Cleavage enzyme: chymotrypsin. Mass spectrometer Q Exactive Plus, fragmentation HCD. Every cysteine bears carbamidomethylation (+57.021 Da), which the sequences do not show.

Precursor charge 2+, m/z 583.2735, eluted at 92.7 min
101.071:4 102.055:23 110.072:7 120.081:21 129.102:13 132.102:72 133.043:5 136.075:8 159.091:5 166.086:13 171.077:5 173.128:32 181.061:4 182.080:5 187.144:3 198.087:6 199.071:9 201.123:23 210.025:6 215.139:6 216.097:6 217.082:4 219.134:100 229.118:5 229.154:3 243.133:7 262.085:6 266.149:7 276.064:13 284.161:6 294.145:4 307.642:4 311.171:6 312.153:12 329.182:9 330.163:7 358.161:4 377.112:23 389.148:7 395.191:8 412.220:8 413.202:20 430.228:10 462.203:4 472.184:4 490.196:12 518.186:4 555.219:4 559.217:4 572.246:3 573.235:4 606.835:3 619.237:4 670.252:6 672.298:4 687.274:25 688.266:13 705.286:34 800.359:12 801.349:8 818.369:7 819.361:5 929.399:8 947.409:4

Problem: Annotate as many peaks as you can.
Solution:
- y_1 +L, 132.102
- y_2 +S, 219.134
- b_2 +QS, 216.097
- b_3 +L, 329.182
- b_4 +T, 430.228
- b_6 +CD, 705.286
- b_7 +L, 818.369
- b_8 +E, 947.409
- y_2-H2O, 201.123
- y_3-H2O, 330.163
- y_7-H2O, 819.361
- b_2-H2O, 198.087
- b_2-NH3, 199.071
- b_3-H2O, 311.171
- b_3-NH3, 312.153
- b_4-H2O, 412.220
- b_4-NH3, 413.202
- b_5-H2O, 572.246
- b_5-NH3, 573.235
- b_6-H2O, 687.274
- b_7-H2O, 800.359
- b_7-NH3, 801.349
- b_8-H2O, 929.399
- a_1, 101.071
- int. LT-CO, 187.144
- int. LT, 215.139
- int. ES, 217.082
- int. DL, 229.118
- int. LE, 243.133
- int. TC, 262.085
- int. CD, 276.064
- int. DLE, 358.161
- int. TCD, 377.112
- int. CDL, 389.148
- int. SLTC, 462.203
- int. LTCD, 490.196
- int. CDLE, 518.186
- imm E, 102.055
- imm C(cam), 133.043

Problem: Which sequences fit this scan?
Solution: QSLTCDLESL
ID confidence: 0.99